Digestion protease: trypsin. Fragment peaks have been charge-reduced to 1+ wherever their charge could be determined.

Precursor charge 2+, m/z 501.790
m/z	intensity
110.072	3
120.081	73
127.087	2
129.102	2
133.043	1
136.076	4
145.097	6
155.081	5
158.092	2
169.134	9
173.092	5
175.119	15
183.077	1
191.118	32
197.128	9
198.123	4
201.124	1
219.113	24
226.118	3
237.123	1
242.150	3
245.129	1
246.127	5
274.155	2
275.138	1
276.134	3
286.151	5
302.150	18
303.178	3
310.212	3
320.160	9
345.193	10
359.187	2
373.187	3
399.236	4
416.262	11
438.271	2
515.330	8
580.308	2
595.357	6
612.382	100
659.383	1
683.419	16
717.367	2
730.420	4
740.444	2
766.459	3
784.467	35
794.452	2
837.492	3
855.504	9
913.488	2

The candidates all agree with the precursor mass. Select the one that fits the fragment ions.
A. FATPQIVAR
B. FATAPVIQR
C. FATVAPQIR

B, sequence FATAPVIQR. Matched fragment ions of the b and y series: 6 for A, 10 for B and 7 for C.

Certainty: high
Assignments: 612.382 (y5); 120.081 (immonium F); 784.467 (y7); 191.118 (a2); 219.113 (b2); 302.150 (b3-H2O); 683.419 (y6); 175.119 (y1); 416.262 (y3); 169.134 (int(PV-CO)); 320.160 (b3); 855.504 (y8); 197.128 (int(PV)); 515.330 (y4); 145.097 (int(AT-CO)); 595.357 (y5-NH3); 173.092 (int(AT)); 155.081 (int(AT-H2O)); 286.151 (y2-NH3); 399.236 (y3-NH3); 837.492 (y8-H2O); 373.187 (b4-H2O); 303.178 (y2); 310.212 (int(PVI)); 766.459 (y7-H2O); 242.150 (int(IQ)); 158.092 (y1-NH3); 438.271 (int(PVIQ))